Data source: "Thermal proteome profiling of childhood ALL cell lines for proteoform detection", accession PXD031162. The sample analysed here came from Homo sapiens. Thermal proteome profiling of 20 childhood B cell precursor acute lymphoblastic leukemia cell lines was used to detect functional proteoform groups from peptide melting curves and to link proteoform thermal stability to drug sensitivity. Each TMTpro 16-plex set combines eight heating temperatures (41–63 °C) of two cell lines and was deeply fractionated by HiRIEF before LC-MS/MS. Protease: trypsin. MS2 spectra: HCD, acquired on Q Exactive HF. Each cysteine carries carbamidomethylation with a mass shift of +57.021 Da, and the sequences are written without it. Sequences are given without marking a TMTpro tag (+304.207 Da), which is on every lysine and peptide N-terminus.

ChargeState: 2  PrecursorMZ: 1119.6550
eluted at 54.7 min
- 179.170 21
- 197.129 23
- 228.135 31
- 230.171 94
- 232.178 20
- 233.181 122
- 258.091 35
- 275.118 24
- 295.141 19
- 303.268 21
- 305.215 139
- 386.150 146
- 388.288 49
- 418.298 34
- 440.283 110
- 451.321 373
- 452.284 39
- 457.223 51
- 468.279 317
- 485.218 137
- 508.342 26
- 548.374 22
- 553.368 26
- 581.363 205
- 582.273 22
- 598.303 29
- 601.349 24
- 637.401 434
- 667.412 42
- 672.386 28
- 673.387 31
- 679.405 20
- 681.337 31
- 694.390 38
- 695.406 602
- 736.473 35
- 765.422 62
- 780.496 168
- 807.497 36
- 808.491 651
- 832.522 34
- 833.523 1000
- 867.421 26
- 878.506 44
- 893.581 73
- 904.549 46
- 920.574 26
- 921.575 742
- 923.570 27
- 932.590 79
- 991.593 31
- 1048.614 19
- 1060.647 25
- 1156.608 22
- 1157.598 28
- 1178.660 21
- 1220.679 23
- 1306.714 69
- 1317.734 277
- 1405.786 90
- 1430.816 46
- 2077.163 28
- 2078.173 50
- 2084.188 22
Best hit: YLNILPCQVPVWK
How sure: almost certain
PTMs: only the fixed ones; Chemical formula: C94[13C]14H170N20[15N]4O24S; Theoretical neutral mass: 2237.2892 Da; Mass error: +2.8 ppm; Explained intensity: 84%; Backbone bonds with an ion: 12 of 12; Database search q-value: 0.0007; Neutral mass: 2237.295 Da
Fragment annotation:
y1: 451.321
y2: 637.401
y3: 736.473
y4: 833.523
y5: 932.590
y6: 1060.647
y7: 1220.679
y8: 1317.734
y9: 1430.816
b1: 468.279
b2: 581.363
b3: 695.406
b4: 808.491
b5: 921.575
b7: 1178.660
b8: 1306.714
b9: 1405.786
b5-NH3: 904.549
a1: 440.283
a2: 553.368
a3: 667.412
a4: 780.496
a5: 893.581
VP internal: 197.129
LN internal: 228.135
PC internal: 258.091
PCQ internal: 386.150
PCQV internal: 485.218
PCQVP internal: 582.273
PCQVPV internal: 681.337
tag ion: 305.215